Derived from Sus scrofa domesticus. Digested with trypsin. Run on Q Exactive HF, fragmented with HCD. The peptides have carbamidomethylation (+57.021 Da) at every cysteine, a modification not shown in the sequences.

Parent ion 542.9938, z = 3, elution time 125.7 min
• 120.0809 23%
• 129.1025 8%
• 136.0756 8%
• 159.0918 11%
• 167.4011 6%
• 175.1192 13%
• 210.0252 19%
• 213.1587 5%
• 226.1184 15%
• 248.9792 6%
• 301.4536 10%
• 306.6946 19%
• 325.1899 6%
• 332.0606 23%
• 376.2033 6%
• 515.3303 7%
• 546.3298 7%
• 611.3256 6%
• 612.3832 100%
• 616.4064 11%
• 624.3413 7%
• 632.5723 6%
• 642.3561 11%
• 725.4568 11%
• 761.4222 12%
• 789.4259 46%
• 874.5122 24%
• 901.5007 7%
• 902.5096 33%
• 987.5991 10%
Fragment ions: 175.1192 (y_1 +R) | 515.3303 (y_4 +QVI) | 612.3832 (y_5 +P) | 306.6946 (y_5^2+) | 642.3561 (b_6) | 789.4259 (b_7 +F) | 902.5096 (b_8 +L) | 624.3413 (b_6-18) | 874.5122 (a_8) | 213.1587 (int VI) | 226.1184 (int PQ) | 325.1899 (int PQV) | 120.0809 (imm. F)
Interpretation: IRDVASFLIPQVIR (high, 90%)
Molecular formula: C75H127N21O19
Calculated monoisotopic mass: 1625.9617 Da
Mass error: -1.3 ppm
Intensity explained: 65%
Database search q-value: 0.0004
Order not shown by the fragments: I1-S6, Q11-I13